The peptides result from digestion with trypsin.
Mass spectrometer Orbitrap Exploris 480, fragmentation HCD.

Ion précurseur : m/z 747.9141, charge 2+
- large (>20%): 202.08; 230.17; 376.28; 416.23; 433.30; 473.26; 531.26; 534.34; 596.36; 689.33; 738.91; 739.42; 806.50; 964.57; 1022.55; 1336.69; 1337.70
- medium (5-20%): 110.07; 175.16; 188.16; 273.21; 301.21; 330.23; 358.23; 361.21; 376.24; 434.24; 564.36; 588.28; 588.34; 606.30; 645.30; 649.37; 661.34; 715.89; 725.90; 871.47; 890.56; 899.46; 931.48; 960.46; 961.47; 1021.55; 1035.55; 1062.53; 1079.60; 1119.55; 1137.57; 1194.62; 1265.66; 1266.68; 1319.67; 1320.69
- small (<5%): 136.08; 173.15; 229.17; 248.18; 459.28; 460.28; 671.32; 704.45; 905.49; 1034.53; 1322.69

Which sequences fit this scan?
[TMT6plex]-ADDGTPLYGK[TMT6plex]
Confidence in the match: high

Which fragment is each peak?
376.28 (y1 +K[TMT6plex]), 433.30 (y2 +G), 596.36 (y3 +Y), 806.50 (y5 +PL), 964.57 (y7 +GT), 1079.60 (y8 +D), 1194.62 (y9 +D), 301.21 (b1 +[TMT6plex]-A), 416.23 (b2 +D), 531.26 (b3 +D), 588.28 (b4 +G), 689.33 (b5 +T), 899.46 (b7 +PL), 1062.53 (b8 +Y), 1119.55 (b9 +G), 671.32 (b5-H2O), 273.21 (a1), 661.34 (a5), 871.47 (a7), 1034.53 (a8), 738.91 (precursor-H2O^2), 136.08 (Imm-Y), 230.17 (tag ion)

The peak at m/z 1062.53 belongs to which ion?
Ion b8 is the peak at m/z 1062.53: the first 8 residues (ADDGTPLY), charge 1+.

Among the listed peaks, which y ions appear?
y1, y2, y3, y5, y7, y8 and y9.

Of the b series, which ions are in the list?
b1, b2, b3, b4, b5, b7, b8 and b9.